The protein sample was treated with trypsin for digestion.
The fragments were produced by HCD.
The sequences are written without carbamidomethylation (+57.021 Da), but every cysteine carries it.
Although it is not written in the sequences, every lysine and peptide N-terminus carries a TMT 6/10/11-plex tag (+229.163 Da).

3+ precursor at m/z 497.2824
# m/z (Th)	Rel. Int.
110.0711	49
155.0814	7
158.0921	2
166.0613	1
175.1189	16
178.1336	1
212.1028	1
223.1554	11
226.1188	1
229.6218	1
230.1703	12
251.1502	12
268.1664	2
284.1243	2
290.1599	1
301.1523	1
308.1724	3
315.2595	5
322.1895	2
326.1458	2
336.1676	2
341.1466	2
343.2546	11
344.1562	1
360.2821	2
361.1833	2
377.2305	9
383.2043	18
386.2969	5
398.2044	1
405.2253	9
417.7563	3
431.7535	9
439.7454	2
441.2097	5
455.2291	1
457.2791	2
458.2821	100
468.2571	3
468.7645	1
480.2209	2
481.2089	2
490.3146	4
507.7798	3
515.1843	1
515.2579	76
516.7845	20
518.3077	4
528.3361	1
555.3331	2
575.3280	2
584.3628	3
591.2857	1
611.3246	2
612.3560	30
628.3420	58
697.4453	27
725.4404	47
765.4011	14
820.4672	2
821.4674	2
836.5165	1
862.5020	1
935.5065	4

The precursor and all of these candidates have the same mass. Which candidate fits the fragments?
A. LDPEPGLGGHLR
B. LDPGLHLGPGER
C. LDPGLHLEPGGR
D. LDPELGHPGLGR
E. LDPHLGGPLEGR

B. Compare the matched b and y ions: 7 for A, 18 for B, 16 for C, 7 for D and 11 for E.

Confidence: almost certain
Fragment assignments:
ion	m/z
immonium H	110.0711
int. PG	155.0814
y1-NH3	158.0921
y1	175.1189
int. GPG	212.1028
int. LH-CO	223.1554
y4^2	229.6218
tag ion	230.1703
int. LH	251.1502
int. PGL	268.1664
int. PGE	284.1243
int. GLH	308.1724
a1	315.2595
int. GPGE	341.1466
b1	343.2546
y3-NH3	344.1562
y3	361.1833
y7^2	383.2043
int. PGLH	405.2253
b6^2	431.7535
y8^2	439.7454
y4-NH3	441.2097
b2	458.2821
y9^2	468.2571
y10-H2O^2	507.7798
y5	515.2579
y10^2	516.7845
int. PGLHL	518.3077
b3	555.3331
int. PGLHLG	575.3280
a4	584.3628
b4	612.3560
y6	628.3420
a5	697.4453
b5	725.4404
y7	765.4011
b6	862.5020
y9	935.5065